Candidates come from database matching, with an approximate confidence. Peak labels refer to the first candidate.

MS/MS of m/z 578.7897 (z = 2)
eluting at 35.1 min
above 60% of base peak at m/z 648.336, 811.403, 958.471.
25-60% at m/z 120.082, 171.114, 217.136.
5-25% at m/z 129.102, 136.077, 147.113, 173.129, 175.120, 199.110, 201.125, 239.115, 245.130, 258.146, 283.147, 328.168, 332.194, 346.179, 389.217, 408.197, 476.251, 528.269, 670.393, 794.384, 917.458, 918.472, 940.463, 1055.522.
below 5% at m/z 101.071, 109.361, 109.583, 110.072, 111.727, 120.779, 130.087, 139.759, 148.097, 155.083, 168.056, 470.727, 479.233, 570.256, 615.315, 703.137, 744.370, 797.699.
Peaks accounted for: 811.40 y8 | 648.34 y7 | 958.47 y9 | 217.14 PF-CO internal | 171.11 a2 | 120.08 Imm-F | 199.11 b2 | 528.27 y10++ | 476.25 y5 | 245.13 PF internal | 346.18 b3 | 328.17 b3-H2O | 389.22 y4 | 129.10 y1-H2O | 332.19 y3 | 147.11 y1 | 408.20 PFY internal | 136.08 Imm-Y | 1055.52 y10 | 258.15 y2-NH3 | 940.46 y9-H2O | 479.23 PFYA internal | 130.09 y1-NH3 | 101.07 Imm-Q
Ranked matches:
#1 TPFYATSGGQK (0.99)
Modified residues: none
Elemental formula: C52H77N13O17
Calculated mass: 1155.5560 Da
Precursor mass error: +7.6 ppm
Matched intensity: 80%
Backbone bonds with an ion: 8 of 10
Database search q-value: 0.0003
Observed mass: 1155.565 Da

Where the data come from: Proteolytic enzyme: trypsin. The fragmentation method was HCD, and the measurements were made on Orbitrap Fusion Lumos.